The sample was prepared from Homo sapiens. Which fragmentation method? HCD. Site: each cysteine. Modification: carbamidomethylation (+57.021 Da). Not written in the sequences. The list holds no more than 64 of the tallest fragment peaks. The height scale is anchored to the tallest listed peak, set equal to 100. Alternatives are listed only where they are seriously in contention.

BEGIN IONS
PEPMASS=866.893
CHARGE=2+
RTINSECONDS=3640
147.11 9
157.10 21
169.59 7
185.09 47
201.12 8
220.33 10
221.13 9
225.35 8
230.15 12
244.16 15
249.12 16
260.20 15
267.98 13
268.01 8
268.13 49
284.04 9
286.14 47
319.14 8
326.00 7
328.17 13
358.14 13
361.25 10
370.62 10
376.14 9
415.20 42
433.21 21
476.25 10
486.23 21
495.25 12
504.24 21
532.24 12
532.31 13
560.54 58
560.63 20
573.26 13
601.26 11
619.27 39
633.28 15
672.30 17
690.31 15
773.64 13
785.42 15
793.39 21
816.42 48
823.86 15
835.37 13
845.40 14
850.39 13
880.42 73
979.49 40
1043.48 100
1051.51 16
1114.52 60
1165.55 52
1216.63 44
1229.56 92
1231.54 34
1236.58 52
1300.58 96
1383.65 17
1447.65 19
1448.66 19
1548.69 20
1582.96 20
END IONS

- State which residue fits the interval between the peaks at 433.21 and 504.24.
  With a residue mass of 71.04, alanine (A) matches the gap of 71.03.

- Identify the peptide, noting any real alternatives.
  SPTFADAYSNM(+15.99)GNTLK [99%]

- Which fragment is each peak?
  y1 147.11; a2 157.10; b2 185.09; int TF-CO 221.13; int TF 249.12; y2 260.20; b3-H2O 268.13; b3 286.14; y3 361.25; b4-H2O 415.20; b4 433.21; a5 476.25; b5-H2O 486.23; b5 504.24; int PTFAD 532.24; y5 532.31; b6-H2O 601.26; b6 619.27; b7-H2O 672.30; b7 690.31; y7 793.39; y8-CH4SO 816.42; b8-H2O 835.37; y8 880.42; y9-CH4SO 979.49; y9 1043.48; y10 1114.52; y11-CH4SO 1165.55; y11 1229.56; y12-CH4SO 1236.58; y12 1300.58; y13-CH4SO 1383.65; y13 1447.65; y13 isotope 1448.66; y14 1548.69

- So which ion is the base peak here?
  The ion at m/z 1043.48 is y9, corresponding to the last 9 residues (YSNMGNTLK), charge 1+.

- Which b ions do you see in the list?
  b2, b3, b4, b5, b6 and b7.

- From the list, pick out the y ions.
  y1, y2, y3, y5, y7, y8, y9, y10, y11, y12, y13 and y14.

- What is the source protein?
  UDP-N-acetylglucosamine--peptide N-acetylglucosaminyltransferase 110 kDa subunit (OGT, O15294), residues 391 to 406.